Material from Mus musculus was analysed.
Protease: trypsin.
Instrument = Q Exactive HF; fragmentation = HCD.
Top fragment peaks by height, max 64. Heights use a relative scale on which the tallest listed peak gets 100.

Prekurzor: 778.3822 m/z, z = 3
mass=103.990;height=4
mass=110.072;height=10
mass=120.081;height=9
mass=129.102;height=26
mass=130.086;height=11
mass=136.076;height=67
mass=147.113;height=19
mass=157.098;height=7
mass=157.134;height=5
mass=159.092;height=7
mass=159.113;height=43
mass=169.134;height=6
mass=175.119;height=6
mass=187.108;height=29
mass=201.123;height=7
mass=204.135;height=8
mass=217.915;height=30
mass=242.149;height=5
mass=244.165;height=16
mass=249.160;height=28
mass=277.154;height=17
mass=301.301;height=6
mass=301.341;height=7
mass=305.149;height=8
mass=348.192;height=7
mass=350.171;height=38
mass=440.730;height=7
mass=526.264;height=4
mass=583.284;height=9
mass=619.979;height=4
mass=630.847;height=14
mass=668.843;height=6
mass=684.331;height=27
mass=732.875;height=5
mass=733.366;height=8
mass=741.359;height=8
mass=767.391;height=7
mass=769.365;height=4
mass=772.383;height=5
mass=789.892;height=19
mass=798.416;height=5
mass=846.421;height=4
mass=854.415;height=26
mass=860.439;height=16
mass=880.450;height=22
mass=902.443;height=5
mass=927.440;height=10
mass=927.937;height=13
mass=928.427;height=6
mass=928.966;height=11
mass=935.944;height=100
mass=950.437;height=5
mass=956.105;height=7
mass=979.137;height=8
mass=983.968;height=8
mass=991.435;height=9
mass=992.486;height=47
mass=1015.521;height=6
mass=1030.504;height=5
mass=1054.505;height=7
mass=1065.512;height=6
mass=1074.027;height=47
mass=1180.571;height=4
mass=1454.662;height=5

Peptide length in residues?
It contains 19 residues.

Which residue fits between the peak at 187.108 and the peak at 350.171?
The match is tyrosine (Y): gap 163.063, residue mass 163.063.

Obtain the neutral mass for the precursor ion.
2332.125 Da, where the mass equals 3 times (m/z − 1.00728).

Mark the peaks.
{"136.076": "imm Y", "159.092": "imm W", "159.113": "a_2", "175.119": "y_1", "187.108": "b_2", "201.123": "internal VT", "249.160": "internal YI-28", "277.154": "internal YI", "350.171": "b_3", "440.730": "y_8^2+", "526.264": "y_4", "583.284": "y_5", "668.843": "y_11^2+", "684.331": "y_6", "732.875": "y_12^2+", "772.383": "prec-18^3+", "789.892": "y_13^2+", "854.415": "y_14^2+", "880.450": "y_8", "927.440": "y_15-17^2+", "927.937": "y_15-17^2+ isotope", "935.944": "y_15^2+", "983.968": "y_16-17^2+", "992.486": "y_16^2+", "1065.512": "y_17-17^2+", "1074.027": "y_17^2+", "1180.571": "y_10"}

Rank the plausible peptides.
* SVYIYENQRWNPVTGYTSR 0.99

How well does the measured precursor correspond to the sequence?
Calculated m/z 778.3818 implies an error of +0.5 ppm.

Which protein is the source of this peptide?
Tectonin beta-propeller repeat-containing protein 1 (Tecpr1, Q80VP0), residues 825 to 843.

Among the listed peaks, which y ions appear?
y1, y4, y5, y6, y8, y10, y11, y12, y13, y14, y15, y16 and y17.